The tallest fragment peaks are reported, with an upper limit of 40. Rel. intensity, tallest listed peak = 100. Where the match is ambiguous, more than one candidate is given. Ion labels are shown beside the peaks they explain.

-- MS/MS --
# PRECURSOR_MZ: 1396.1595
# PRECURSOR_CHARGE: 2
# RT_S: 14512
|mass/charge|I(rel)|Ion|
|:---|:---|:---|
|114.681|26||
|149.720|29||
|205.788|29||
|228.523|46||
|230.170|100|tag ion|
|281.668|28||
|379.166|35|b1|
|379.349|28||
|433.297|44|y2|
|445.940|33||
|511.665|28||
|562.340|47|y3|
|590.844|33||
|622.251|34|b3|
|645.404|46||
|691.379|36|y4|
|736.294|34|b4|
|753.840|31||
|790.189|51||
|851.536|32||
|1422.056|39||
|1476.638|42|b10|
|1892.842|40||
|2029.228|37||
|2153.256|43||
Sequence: (+229.16)-C(+45.99)NENYTTDFIFNLYSEEGK(+229.16) (confidence 0.90)
PTMs: a TMT 6/10/11-plex tag on the N-terminus, methylthio (MMTS) blocking on C1 and a TMT 6/10/11-plex tag on K19 | Elemental formula: C118[13C]8H185N25[15N]2O40S2 | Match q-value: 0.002 | Protein: ATP-dependent 6-phosphofructokinase, muscle type (PFKM, P00511) | Organism: Oryctolagus cuniculus | Measured neutral mass: 2790.304 Da | Order taken from the database: N2-E3, Y5-I10, F11-S15, G18-K19

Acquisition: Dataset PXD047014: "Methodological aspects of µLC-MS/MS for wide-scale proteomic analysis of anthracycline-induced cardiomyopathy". Sample origin: Oryctolagus cuniculus. Experimental condition: strain: New Zealand White; material: left ventricular myocardium; tmt channels: daunorubicin-treated and saline control, 3 animals each. Digest: trypsin. Tandem mass spectra were obtained on Q Exactive by means of HCD fragmentation.